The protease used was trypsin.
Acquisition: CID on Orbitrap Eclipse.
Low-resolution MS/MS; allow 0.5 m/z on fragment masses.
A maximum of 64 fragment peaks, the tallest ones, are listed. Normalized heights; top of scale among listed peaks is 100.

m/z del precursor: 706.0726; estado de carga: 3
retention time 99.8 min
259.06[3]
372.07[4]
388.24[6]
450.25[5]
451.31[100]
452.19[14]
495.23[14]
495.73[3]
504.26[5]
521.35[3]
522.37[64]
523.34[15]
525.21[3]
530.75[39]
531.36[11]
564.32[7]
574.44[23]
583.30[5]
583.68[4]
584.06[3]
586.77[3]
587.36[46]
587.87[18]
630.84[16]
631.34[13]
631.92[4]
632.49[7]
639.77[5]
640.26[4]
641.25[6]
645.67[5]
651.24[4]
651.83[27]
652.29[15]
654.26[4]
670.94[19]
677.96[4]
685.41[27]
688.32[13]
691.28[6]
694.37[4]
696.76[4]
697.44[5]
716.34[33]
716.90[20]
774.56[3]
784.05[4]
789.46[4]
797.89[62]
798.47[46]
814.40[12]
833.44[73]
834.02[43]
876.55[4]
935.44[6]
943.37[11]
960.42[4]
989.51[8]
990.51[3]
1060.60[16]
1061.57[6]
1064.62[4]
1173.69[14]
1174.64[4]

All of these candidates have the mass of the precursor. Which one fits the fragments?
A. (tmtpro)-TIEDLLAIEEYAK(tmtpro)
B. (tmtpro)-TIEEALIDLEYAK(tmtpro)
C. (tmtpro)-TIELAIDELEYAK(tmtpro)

A, which is (tmtpro)-TIEDLLAIEEYAK(tmtpro). A count of matched b and y ions gives 10 for A, 5 for B and 7 for C.

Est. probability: 0.99
Ion assignments: 451.31 = y1, 452.19 = y1 13C, 495.23 = b6++, 522.37 = y2, 523.34 = y2 13C, 530.75 = b7++, 564.32 = y7++, 587.36 = b8++, 631.34 = b3-NH3, 651.83 = b9++, 685.41 = y3, 716.34 = b10++, 797.89 = b11++, 814.40 = y4, 833.44 = b12++, 876.55 = b5, 943.37 = y5, 989.51 = b6, 990.51 = b6 13C, 1060.60 = b7, 1061.57 = b7 13C, 1173.69 = b8, 1174.64 = b8 13C